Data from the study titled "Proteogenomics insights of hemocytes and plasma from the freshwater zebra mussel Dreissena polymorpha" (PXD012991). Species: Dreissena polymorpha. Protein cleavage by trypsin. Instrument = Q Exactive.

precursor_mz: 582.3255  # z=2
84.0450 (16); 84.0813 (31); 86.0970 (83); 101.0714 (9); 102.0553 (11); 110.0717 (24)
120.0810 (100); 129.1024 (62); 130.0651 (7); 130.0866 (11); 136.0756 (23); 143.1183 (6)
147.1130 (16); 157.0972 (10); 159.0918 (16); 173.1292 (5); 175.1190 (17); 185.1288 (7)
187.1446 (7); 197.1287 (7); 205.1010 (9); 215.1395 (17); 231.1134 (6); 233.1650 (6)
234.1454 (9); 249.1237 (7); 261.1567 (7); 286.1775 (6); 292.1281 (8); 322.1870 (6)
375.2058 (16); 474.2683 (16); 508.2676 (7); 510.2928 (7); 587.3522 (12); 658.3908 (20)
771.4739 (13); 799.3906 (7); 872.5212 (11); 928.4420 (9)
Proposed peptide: SGFTLAIVGGNK (0.99)
Mods: none
Elemental formula: C52H86N14O16
Theoretical neutral mass: 1162.6346 Da
Backbone bonds with an ion: 7 of 11
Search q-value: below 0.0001
Protein: Kelch domain containing 4 (DPMN_070621, A0A9D4BP30)
Position in protein: 346-357
Precursor neutral mass: 1162.636 Da
Matched peaks:
84.0450 (16) <unassigned>; 84.0813 (31) <K-NH3 immonium>; 86.0970 (83) <L/I immonium>; 101.0714 (9) <unassigned>; 102.0553 (11) <unassigned>; 110.0717 (24) <unassigned>
120.0810 (100) <F immonium>; 129.1024 (62) <y1-H2O>; 130.0651 (7) <unassigned>; 130.0866 (11) <y1-NH3>; 136.0756 (23) <unassigned>; 143.1183 (6) <unassigned>
147.1130 (16) <y1>; 157.0972 (10) <internal VG>; 159.0918 (16) <unassigned>; 173.1292 (5) <unassigned>; 175.1190 (17) <unassigned>; 185.1288 (7) <internal LA>
187.1446 (7) <internal TL-CO>; 197.1287 (7) <internal TL-H2O>; 205.1010 (9) <unassigned>; 215.1395 (17) <internal TL>; 231.1134 (6) <internal FT-H2O>; 233.1650 (6) <unassigned>
234.1454 (9) <unassigned>; 249.1237 (7) <internal FT>; 261.1567 (7) <y2>; 286.1775 (6) <internal TLA>; 292.1281 (8) <b3>; 322.1870 (6) <unassigned>
375.2058 (16) <unassigned>; 474.2683 (16) <y5>; 508.2676 (7) <unassigned>; 510.2928 (7) <unassigned>; 587.3522 (12) <y6>; 658.3908 (20) <y7>
771.4739 (13) <y8>; 799.3906 (7) <unassigned>; 872.5212 (11) <y9>; 928.4420 (9) <unassigned>